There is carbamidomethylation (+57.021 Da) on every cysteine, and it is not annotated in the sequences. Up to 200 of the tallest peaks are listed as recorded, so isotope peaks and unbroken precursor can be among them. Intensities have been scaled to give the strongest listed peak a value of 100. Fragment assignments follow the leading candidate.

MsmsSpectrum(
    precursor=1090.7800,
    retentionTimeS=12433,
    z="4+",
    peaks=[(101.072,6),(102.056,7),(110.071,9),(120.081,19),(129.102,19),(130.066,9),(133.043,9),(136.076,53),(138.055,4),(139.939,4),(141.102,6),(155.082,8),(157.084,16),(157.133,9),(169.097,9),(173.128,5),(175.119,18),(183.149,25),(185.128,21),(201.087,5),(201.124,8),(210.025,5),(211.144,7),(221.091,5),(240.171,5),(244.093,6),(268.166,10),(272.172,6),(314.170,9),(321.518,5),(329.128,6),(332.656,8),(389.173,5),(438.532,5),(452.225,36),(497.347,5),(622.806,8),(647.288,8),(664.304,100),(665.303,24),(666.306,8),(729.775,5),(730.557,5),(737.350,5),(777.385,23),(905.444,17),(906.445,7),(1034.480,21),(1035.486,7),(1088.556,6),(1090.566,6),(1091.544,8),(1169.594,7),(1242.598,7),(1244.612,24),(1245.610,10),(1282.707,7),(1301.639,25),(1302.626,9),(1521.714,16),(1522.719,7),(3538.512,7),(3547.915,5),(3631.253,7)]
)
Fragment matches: 101.072 Q immonium, 102.056 E immonium, 133.043 C(cam) immonium, 136.076 Y immonium, 141.102 internal PA-28, 155.082 internal GP, 157.133 a2, 169.097 internal PA, 175.119 y1, 183.149 internal PI-28, 185.128 b2, 201.087 internal AE, 211.144 internal PI, 221.091 internal GY, 244.093 internal DQ, 268.166 internal PAV, 314.170 b3, 329.128 internal CPA, 332.656 y5^2, 452.225 y3, 622.806 y10^2, 647.288 y5-17, 664.304 y5, 665.303 y5 isotope, 666.306 y5 2nd isotope, 777.385 y6, 905.444 y7, 906.445 y7 isotope, 1034.480 y8, 1035.486 y8 isotope, 1169.594 b11, 1244.612 y10, 1245.610 y10 isotope, 1282.707 b12, 1301.639 y11, 1521.714 y13, 1522.719 y13 isotope
Interpretation: IAEVDASVVREICSKYIYDQCPAVAGYGPIEQLPDYNR with an M+1 precursor
Probability correct: 0.60
Runners-up: IAEVDASVVREICSKYIYDQ[+0.9840]CPAVAGYGPIEQLPDYNR, probability 0.25
Organism: Homo sapiens
Neutral mass: 4359.091 Da (M+1 peak)

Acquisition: Source species: Homo sapiens. Digestion protease: trypsin. Fragment ions were generated by HCD.